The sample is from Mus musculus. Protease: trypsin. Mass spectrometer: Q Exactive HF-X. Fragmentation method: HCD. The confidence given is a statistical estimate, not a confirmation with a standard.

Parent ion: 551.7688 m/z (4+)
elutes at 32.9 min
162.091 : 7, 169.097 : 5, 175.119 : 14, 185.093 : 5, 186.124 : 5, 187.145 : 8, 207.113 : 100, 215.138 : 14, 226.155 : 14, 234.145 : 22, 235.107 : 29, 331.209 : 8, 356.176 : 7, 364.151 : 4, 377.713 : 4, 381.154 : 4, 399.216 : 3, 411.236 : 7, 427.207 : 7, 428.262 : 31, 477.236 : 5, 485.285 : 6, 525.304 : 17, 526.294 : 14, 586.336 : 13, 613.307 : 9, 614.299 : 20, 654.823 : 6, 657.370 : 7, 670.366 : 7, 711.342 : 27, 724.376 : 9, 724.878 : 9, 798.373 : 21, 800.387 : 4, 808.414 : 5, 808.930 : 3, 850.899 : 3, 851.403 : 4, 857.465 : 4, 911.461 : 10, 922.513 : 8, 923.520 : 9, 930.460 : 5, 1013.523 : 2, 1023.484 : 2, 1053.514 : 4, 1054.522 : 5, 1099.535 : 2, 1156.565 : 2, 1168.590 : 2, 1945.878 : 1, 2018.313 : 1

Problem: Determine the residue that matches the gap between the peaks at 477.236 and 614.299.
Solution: The spacing of 137.063 matches histidine (H), whose residue mass is 137.059.

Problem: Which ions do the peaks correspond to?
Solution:
y2: 234.145
y4: 477.236
y5: 614.299
y6: 711.342
y6^2: 356.176
y7: 798.373
y8: 911.461
y10: 1099.535
y11: 1156.565
y15^2: 800.387
b2: 235.107
b3: 364.151
a2: 207.113
internal-PS: 185.093
internal-GK: 186.124
internal-TL-CO: 187.145
internal-TL: 215.138
internal-HQD: 381.154

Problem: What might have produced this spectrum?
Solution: SFEPSGKESVGSTLSPHQDSK
Estimated probability: 0.99
Probable second peptide in the scan: FAAHVSPAQGSPKPAPAASPGVR/4 at m/z 550.80, with y1 175.119, y3 331.209, b4 427.207, y4 428.262, b6 613.307, y7 657.370, y10 922.513, b11 1053.514